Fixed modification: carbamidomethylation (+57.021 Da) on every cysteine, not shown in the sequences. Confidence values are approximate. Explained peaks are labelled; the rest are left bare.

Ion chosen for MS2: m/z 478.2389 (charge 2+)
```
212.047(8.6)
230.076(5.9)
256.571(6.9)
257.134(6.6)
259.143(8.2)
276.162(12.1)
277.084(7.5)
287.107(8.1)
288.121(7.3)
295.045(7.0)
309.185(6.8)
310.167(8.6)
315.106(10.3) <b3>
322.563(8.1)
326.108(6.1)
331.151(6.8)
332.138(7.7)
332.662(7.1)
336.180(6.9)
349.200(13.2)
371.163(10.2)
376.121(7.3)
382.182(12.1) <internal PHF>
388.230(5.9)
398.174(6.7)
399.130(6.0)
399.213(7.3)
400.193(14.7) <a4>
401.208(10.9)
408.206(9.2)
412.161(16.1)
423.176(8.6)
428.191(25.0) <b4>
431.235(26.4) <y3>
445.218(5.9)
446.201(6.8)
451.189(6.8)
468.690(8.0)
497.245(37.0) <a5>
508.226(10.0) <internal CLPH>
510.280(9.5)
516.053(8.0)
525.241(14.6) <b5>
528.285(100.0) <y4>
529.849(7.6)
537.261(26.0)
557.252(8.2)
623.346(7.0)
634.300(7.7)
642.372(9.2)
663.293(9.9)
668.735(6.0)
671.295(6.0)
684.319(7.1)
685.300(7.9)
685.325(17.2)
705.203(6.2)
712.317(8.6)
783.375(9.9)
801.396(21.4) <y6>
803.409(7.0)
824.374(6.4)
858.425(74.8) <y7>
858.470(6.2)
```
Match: PGCLPHFK
Reliability: 95%
PTMs: only the fixed ones; Calculated mass: 954.4746 Da; Precursor mass error: -11.8 ppm; Intensity explained: 44%; Backbone bonds with an ion: 5 of 7; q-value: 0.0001; Specificity: one end was not made by the enzyme; Residues the ladder does not order: H6-K8

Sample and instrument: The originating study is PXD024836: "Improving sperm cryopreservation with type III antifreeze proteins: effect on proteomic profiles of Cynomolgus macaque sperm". Recorded for this sample: organism: Macaca fascicularis; material: sperm. Digest: trypsin. Acquisition instrument: timsTOF Pro.